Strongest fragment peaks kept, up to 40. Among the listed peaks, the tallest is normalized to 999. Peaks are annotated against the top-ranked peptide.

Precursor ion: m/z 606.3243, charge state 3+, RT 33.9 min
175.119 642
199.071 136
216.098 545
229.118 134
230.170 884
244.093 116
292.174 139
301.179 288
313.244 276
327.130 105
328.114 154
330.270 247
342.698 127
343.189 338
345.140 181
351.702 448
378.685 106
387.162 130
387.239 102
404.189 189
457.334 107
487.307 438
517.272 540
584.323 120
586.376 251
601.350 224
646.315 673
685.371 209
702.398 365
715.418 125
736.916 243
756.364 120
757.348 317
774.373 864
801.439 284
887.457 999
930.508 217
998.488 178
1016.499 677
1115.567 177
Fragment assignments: {"y7": 887.457, "whole tag": 230.170, "y6": 774.373, "y8": 1016.499, "y5": 646.315, "y1": 175.119, "b2": 216.098, "y4": 517.272, "b4²⁺": 351.702, "EK[+229.1629] internal": 487.307, "b4": 702.398, "b4-NH3²⁺": 343.189, "y6-NH3": 757.348, "y11²⁺": 801.439, "EK[+229.1629]V internal": 586.376, "y10²⁺": 736.916, "NEK[+229.1629] internal": 601.350, "b6": 930.508, "b4-NH3": 685.371, "y3": 404.189, "b3": 345.140, "y8-H2O": 998.488, "y9": 1115.567, "b3-NH3": 328.114, "b2-NH3": 199.071, "VE internal": 229.118, "y3-NH3": 387.162, "b4-H2O²⁺": 342.698, "EK[+229.1629]VE internal": 715.418, "y6-H2O": 756.364, "NE internal": 244.093, "K[+229.1629]V internal": 457.334, "y6-H2O²⁺": 378.685, "b3-H2O": 327.130}
Best hit: TNEK[+229.1629]VELQELNDR - 99%
Formula: C73[13C]4H130N21[15N]O28
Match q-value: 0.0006
Measured neutral mass: 1815.951 Da

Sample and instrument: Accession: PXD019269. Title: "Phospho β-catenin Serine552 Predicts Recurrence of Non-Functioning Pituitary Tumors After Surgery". The sample material stems from Homo sapiens. SDS lysis of frozen tumour tissue, pooling per subgroup, trypsin digestion, TMT 4-plex labelling, basic pH RP fractionation into 12 fractions, TiO2 phosphopeptide enrichment; nanoLC-MS/MS on Orbitrap Fusion/Velos, HCD, data-dependent. Proteins were proteolysed with trypsin. Fragmentation method: HCD.